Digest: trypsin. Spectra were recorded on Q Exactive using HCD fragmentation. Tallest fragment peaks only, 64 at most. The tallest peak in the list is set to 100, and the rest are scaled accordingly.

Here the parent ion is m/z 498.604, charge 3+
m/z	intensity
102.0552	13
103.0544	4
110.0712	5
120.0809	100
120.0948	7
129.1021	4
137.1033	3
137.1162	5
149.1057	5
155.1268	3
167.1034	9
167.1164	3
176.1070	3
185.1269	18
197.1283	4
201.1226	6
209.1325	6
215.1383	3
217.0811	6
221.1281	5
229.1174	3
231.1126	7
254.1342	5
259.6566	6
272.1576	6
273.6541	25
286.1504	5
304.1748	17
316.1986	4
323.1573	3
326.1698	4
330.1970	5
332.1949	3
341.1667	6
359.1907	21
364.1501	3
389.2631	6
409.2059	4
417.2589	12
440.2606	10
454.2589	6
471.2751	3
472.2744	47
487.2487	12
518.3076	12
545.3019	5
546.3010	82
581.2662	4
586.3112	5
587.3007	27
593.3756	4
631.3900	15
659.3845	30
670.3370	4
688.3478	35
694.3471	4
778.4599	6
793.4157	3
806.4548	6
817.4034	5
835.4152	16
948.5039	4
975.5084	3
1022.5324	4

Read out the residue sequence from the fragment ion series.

Converting the precursor at m/z 498.604 (3+) to neutral mass gives 1492.790 Da.

y series, read from the C-terminus, beginning at water plus a proton (19.018):
y1 185.1269: +166.1091 = R(+10.01)
y2 272.1576: +87.0307 = S
y3 359.1907: +87.0331 = S
y4 472.2744: +113.0837 = L/I
y5 587.3007: +115.0263 = D
y6 688.3478: +101.0471 = T
y7 835.4152: +147.0674 = F
y8 948.5039: +113.0887 = L/I
From the final y ion to the full peptide (MH+): 545.29 = a gap (residues unknown)

b series, N-terminal end first, starting from the mass of a proton (1.007):
b2 304.1748: +303.1675 = a gap consistent with F + R
b3 417.2589: +113.0841 = L/I
b4 546.3010: +129.0421 = E
b5 659.3845: +113.0835 = L/I
b6 806.4548: +147.0703 = F
b8 1022.5324: +216.0776 = a gap consistent with D + T, or E + S

The steps fix [303.1675 Da]LELFTDLSSR(+10.01), where a mass stands for residues that they leave open. Any L could be I.

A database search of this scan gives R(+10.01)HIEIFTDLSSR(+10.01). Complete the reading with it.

- R(+10.01)H: calculated 303.168, observed 303.1675
The whole peptide comes to 1492.790 Da, against 1492.790 measured.

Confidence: almost certain, 99%
Annotated peaks:
- 102.0552: imm. E
- 110.0712: imm. H
- 120.0809: imm. F
- 167.1164: y1-H2O+
- 185.1269: y1+
- 201.1226: int. LS
- 209.1325: b3++
- 217.0811: int. TD
- 229.1174: int. DL
- 272.1576: y2+
- 273.6541: b4++
- 304.1748: b2+
- 330.1970: b5++
- 359.1907: y3+
- 364.1501: int. FTD
- 389.2631: a3+
- 409.2059: y7-H2O++
- 417.2589: b3+
- 454.2589: b7++
- 472.2744: y4+
- 518.3076: a4+
- 546.3010: b4+
- 587.3007: y5+
- 631.3900: a5+
- 659.3845: b5+
- 670.3370: y6-H2O+
- 688.3478: y6+
- 778.4599: a6+
- 806.4548: b6+
- 817.4034: y7-H2O+
- 835.4152: y7+
- 948.5039: y8+
- 1022.5324: b8+